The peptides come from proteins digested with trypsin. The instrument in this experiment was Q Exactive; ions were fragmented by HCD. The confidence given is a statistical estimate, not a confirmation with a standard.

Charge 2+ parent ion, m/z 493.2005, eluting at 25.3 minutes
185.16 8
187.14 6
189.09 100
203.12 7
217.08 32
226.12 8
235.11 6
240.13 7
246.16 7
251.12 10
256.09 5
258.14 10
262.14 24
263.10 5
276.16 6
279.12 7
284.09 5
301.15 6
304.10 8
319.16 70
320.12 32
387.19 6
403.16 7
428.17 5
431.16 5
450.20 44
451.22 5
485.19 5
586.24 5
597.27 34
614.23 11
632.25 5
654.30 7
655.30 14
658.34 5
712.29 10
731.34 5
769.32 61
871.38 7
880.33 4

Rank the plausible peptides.
1. SEGDFMGDK (confidence 99%)

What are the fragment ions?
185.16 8 none
187.14 6 none
189.09 100 a2
203.12 7 none
217.08 32 b2
226.12 8 none
235.11 6 int DF-CO
240.13 7 none
246.16 7 none
251.12 10 int FM-CO
256.09 5 b3-H2O
258.14 10 none
262.14 24 y2
263.10 5 int DF
276.16 6 none
279.12 7 int FM
284.09 5 none
301.15 6 y3-H2O
304.10 8 int MGD
319.16 70 y3
320.12 32 int GDF
387.19 6 none
403.16 7 none
428.17 5 none
431.16 5 none
450.20 44 y4
451.22 5 none
485.19 5 none
586.24 5 none
597.27 34 y5
614.23 11 none
632.25 5 none
654.30 7 none
655.30 14 none
658.34 5 none
712.29 10 y6
731.34 5 none
769.32 61 y7
871.38 7 none
880.33 4 none

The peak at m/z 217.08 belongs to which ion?
At m/z 217.08: b2, corresponding to the first 2 residues (SE), charge 1+.

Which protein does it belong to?
60S ribosomal protein L6 (LMXM_32_0720, E9B3Q4), residues 117 to 125 (other genes whose proteins hold it: 1).

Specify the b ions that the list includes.
b2.

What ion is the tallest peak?
Peak at m/z 189.09, assigned a2: the first 2 residues (SE), charge 1+, minus CO.